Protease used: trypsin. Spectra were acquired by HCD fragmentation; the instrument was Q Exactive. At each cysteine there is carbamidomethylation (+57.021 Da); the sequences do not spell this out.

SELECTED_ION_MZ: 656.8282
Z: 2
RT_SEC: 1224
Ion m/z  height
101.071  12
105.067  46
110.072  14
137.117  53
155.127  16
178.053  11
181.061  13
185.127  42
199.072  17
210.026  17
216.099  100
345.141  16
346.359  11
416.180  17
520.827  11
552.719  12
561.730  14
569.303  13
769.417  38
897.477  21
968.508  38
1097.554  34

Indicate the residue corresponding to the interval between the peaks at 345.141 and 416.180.
Gap of 71.039 observed, consistent with residue mass 71.037 for alanine (A).

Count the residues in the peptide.
Number of residues: 11.

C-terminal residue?
Arginine (R)

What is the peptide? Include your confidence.
SQEAQSLQQQR[Label:13C(6)15N(4)] - 0.99

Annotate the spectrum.
185.127 → y1
569.303 → y4
769.417 → y6
897.477 → y7
968.508 → y8
1097.554 → y9
216.099 → b2
345.141 → b3
416.180 → b4
199.072 → b2-NH3
101.071 → immonium Q

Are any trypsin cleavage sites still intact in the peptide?
Missed cleavages: none.

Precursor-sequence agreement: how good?
Expected m/z 656.8276; deviation +0.9 ppm.